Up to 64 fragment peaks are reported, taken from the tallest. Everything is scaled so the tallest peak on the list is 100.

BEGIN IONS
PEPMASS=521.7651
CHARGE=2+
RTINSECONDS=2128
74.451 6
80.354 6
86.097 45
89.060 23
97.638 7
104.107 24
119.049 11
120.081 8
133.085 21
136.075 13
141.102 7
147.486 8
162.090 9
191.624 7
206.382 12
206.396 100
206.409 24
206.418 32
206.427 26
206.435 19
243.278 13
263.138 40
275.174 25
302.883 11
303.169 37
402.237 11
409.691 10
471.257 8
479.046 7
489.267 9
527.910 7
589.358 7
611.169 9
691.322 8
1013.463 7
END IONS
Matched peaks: 86.097 is Imm-L/I, 263.138 is y2, 303.169 is b2, 275.174 is a2, 136.075 is Imm-Y, 402.237 is b3, 489.267 is b4, 120.081 is Imm-F, 471.257 is b4-H2O
Best match: [+26.0157]-IYVSQYPF
Assignment confidence: 0.85
Could also be: something unlisted [0.15]
Precursor error: -1.4 ppm | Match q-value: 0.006 | Protein match: Fibulin-5 (Fbln5, Q9WVH9) | Protein positions: 441-448 | Observed mass: 1041.516 Da | Stretches of unproven order: I1-Y2, Q5-Y6, P7-F8

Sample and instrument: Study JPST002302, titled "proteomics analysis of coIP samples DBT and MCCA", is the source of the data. Sample origin: Mus musculus. Experimental condition: genotype: wild type; treatment: IgG control pull-down. Enzyme used for proteolysis: trypsin. Mass spectrometer: Q Exactive. Fragmentation method: HCD.